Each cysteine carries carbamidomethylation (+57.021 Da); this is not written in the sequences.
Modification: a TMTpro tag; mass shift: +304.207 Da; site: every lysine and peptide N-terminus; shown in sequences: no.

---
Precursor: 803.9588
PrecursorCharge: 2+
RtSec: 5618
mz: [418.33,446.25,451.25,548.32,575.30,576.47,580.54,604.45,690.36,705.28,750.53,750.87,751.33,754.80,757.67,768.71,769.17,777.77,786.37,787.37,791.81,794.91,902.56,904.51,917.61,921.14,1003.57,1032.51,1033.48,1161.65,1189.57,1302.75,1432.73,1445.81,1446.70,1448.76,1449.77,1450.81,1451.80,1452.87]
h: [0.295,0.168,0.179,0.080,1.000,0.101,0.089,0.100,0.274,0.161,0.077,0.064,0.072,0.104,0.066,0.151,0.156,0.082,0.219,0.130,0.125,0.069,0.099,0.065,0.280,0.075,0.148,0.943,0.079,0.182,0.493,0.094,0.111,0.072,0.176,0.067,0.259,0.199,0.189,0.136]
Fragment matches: b1 (418.33); y4 (446.25); y5 (575.30); b2 (604.45); y6 (690.36); b3 (705.28); y7-17 or b4-18 (786.37); p-18(2+) (794.91); y8 (902.56); b5 (917.61); y9 (1003.57); b6 (1032.51); b6 13C (1033.48); b7 (1161.65); y10 (1189.57); b10 (1432.73)
Leading candidate: LWTVLDESALR
Reliability: near certain
PTMs: only the fixed ones
Molecular formula: C67[13C]7H120N16[15N]2O21
Calculated monoisotopic mass: 1605.9051 Da
Share of listed intensity explained: 62%
Backbone bonds with an ion: 7 of 10
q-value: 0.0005
Protein match: Putative DNA-binding protein (KY5_3491, A0A291Q9Y5)
Taxon: Streptomyces formicae
Observed mass: 1605.903 Da
Stretches of unproven order: V4-L5, S8-L10

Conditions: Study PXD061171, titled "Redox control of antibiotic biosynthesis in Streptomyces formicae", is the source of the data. This sample is of Streptomyces formicae origin. Conditions of this sample: material: whole-cell biomass; medium: SFM agar; time: 5 days growth. The proteins underwent trypsin digestion. The fragmentation method was CID, and the measurements were made on Orbitrap Eclipse. Fragment tolerance: 0.5 m/z.